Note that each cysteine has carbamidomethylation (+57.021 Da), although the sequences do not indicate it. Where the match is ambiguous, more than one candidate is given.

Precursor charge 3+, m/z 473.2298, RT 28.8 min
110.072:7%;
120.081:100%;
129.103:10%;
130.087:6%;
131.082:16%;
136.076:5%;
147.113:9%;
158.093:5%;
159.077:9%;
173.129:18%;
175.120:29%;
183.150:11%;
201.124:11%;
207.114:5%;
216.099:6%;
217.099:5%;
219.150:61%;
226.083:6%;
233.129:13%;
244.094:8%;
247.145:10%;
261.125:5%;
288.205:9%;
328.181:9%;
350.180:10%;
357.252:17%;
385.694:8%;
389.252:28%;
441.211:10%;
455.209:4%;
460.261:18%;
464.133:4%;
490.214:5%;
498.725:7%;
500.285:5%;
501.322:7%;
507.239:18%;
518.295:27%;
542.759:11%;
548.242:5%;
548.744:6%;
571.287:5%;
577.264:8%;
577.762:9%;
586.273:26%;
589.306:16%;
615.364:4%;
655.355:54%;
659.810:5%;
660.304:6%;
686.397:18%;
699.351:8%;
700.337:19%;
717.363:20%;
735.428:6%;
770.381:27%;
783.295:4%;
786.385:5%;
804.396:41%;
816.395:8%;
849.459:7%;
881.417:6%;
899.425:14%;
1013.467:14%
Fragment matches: 175.12 y1, 288.21 y2, 389.25 y3, 518.30 y4, 655.36 y5, 328.18 y5++, 770.38 y6, 385.69 y6++, 899.43 y7, 1013.47 y8, 507.24 y8++, 542.76 y9++, 586.27 y10++, 659.81 y11++, 247.15 b2, 158.09 y1-NH3, 500.29 y4-H2O, 881.42 y7-H2O, 441.21 y7-H2O++, 498.73 y8-NH3++, 577.26 y10-H2O++, 577.76 y10-NH3++, 219.15 a2, 131.08 internal SA-CO, 159.08 internal SA, 216.10 internal NE-CO, 226.08 internal NE-H2O, 244.09 internal NE, 110.07 immonium H, 120.08 immonium F
Candidate: VFSANEDHETIR
P(correct): 99%
Lower-ranked matches: none
Molecular formula: C60H92N18O22
Calculated monoisotopic mass: 1416.6634 Da
Precursor mass error: +3.0 ppm
Intensity explained: 62%
Bonds covered: 11 of 11
Organism: Homo sapiens
Residues the ladder does not order: none

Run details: Biological source: Homo sapiens. Fragmentation was carried out by HCD.